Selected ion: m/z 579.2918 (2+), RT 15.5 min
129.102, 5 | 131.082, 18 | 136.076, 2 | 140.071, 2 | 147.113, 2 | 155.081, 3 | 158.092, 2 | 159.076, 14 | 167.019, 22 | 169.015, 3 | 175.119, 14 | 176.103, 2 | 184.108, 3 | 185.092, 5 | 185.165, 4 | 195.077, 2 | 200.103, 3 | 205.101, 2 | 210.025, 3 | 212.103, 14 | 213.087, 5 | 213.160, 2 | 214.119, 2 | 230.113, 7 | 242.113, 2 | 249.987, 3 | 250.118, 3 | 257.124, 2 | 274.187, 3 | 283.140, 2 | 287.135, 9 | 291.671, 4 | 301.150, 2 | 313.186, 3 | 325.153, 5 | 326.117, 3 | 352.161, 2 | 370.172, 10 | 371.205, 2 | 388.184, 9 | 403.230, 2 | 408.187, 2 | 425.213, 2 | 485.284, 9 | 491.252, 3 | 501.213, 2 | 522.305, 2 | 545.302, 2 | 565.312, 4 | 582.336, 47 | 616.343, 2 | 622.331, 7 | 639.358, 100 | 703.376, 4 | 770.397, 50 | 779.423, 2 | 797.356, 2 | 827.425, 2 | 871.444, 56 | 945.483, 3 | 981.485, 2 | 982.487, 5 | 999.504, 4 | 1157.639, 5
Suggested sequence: SAQTMGPPNVR
Chance of being right: 99%
Molecular formula: C47H80N16O16S
Theoretical neutral mass: 1156.5659 Da
Mass error: +2.7 ppm
Intensity explained: 77%
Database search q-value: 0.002
Source protein: Uncharacterized protein (MELA_02082, A0A564ZLG0)
Residues: 480-490
Species: Candidatus Methylomirabilis
Termini: one end was not made by the enzyme
Interpreted peaks: 175.119 [y1]; 274.187 [y2]; 485.284 [y4]; 582.336 [y5]; 291.671 [y5++]; 639.358 [y6]; 770.397 [y7]; 871.444 [y8]; 999.504 [y9]; 159.076 [b2]; 287.135 [b3]; 388.184 [b4]; 158.092 [y1-NH3]; 371.205 [y3-NH3]; 565.312 [y5-NH3]; 622.331 [y6-NH3]; 981.485 [y9-H2O]; 491.252 [y9-H2O++]; 370.172 [b4-H2O]; 501.213 [b5-H2O]; 131.082 [a2]; 155.081 [GP internal]; 184.108 [PN-CO internal]; 200.103 [AQ internal]; 212.103 [PN internal]; 214.119 [NV internal]; 230.113 [QT internal]; 283.140 [AQT-H2O internal]; 301.150 [AQT internal]

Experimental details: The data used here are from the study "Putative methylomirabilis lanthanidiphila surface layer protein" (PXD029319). The sample is from Candidatus Methylomirabilis lanthanidiphila. Recorded for this sample: material: enriched S-layer patches from bioreactor enrichment culture; medium: nitrite mineral medium with methane; extract: S-layer enrichment (SDS boiling, ultracentrifugation). The protein sample was treated with trypsin for digestion. Data acquired on Q Exactive.